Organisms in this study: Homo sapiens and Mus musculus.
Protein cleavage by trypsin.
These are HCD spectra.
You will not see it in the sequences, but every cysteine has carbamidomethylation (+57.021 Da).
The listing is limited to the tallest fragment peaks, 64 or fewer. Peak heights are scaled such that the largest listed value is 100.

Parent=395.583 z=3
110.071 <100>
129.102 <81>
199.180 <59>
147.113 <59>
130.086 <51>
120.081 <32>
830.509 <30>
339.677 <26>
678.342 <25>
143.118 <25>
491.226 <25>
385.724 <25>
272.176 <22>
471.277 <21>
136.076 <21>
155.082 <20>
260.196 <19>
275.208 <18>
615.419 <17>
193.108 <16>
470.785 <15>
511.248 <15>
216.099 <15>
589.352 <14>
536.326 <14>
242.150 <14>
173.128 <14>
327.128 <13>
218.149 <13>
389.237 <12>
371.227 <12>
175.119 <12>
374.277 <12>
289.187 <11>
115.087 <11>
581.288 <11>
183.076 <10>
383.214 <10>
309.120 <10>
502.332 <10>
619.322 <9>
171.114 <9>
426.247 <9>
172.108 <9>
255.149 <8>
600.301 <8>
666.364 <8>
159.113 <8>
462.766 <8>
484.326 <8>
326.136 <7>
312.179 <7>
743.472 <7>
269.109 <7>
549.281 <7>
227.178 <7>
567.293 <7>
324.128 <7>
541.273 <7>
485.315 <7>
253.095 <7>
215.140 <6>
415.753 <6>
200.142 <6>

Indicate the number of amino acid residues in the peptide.
Residues: 10.

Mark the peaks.
129.102: y1-18; 130.086: y1-17; 147.113: y1; 199.180: a2; 227.178: b2; 275.208: y2; 374.277: y3; 415.753: y7^2; 470.785: y8-18^2; 471.277: y8-17^2; 484.326: y4-18; 485.315: y4-17; 502.332: y4; 536.326: y9^2; 615.419: y5; 743.472: y6; 830.509: y7

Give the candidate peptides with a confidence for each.
LLQSQLQVKK
Confidence: 0.99
Alternative assignments: n/a